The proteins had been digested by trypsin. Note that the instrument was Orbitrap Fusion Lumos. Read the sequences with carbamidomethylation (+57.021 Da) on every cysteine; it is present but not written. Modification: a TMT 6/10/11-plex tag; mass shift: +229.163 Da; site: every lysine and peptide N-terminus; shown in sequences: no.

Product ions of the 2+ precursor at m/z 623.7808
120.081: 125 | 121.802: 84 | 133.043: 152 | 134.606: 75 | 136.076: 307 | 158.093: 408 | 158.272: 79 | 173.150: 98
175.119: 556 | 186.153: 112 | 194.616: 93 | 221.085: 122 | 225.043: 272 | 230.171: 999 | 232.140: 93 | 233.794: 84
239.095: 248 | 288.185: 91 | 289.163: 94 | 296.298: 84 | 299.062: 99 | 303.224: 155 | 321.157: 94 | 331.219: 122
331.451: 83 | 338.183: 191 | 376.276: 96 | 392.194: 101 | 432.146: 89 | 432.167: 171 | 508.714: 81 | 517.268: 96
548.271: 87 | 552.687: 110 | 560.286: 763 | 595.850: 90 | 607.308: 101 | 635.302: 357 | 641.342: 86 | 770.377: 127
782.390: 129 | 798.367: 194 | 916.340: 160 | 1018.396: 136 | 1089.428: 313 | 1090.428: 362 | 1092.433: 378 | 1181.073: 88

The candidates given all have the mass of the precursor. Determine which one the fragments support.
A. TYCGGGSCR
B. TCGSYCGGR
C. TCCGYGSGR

It is B, TCGSYCGGR. Matched b and y ions stand at 3 for A, 8 for B and 4 for C.

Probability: 99%
Ions assigned: immonium C(cam) = 133.043, immonium Y = 136.076, y1-NH3 = 158.093, y1 = 175.119, cleaved tag = 230.171, y2 = 232.140, y3 = 289.163, a1 = 303.224, b1 = 331.219, y4-NH3 = 432.167, b3 = 548.271, a4 = 607.308, b4 = 635.302, a5 = 770.377, b5 = 798.367, y8 = 916.340